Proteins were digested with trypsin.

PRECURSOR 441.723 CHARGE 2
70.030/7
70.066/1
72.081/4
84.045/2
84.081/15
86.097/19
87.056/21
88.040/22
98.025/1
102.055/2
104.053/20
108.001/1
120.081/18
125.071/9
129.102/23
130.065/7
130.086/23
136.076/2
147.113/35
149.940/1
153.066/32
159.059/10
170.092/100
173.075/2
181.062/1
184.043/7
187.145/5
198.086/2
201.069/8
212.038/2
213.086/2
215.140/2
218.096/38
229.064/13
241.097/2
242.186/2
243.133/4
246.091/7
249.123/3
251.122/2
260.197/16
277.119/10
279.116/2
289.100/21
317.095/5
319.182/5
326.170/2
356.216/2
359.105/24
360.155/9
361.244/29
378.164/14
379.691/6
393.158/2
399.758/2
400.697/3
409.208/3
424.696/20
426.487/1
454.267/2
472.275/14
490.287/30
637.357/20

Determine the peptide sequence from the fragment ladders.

Precursor at m/z 441.723 and 2+, hence neutral mass 881.431 Da.

The y-ion series, read from the C-terminus, with a start of 19.018 (water plus a proton):
y1 147.113: +128.095 = K
y2 260.197: +113.084 = L/I
y3 361.244: +101.047 = T
y4 490.287: +129.043 = E
y5 637.357: +147.070 = F
The whole peptide (MH+) lies 245.08 above the last y ion, matching a gap that fits M + N (order open)

b series, N-terminal end first, starting from the mass of a proton (1.007):
b2 246.091: +245.084 = a gap that fits M + N (order open)
b3 393.158: +147.067 = F

Reading, N- to C-terminus: {245.084}FETLK (unresolved stretches are given as masses). I and L are not distinguished.

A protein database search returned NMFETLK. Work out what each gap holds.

NM accounts for the 245.084 gap (calc. 245.083).
The whole peptide comes to 881.432 Da, against 881.431 measured.

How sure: almost certain, 98%
Annotated peaks: {"y1": 147.113, "y2": 260.197, "y3": 361.244, "y4": 490.287, "y5": 637.357, "y5++": 319.182, "b2": 246.091, "b3": 393.158, "y1-H2O": 129.102, "y1-NH3": 130.086, "y2-H2O": 242.186, "y4-H2O": 472.275, "b2-NH3": 229.064, "a1": 87.056, "a2": 218.096, "internal TL-CO": 187.145, "internal TL": 215.140, "internal FE-CO": 249.123, "internal MF-CO": 251.122, "internal FE": 277.119, "internal MF": 279.116, "internal FET-H2O": 360.155, "internal FET": 378.164, "immonium E-H2O": 84.045, "immonium K-NH3": 84.081, "immonium L/I": 86.097, "immonium E": 102.055, "immonium M": 104.053, "immonium F": 120.081}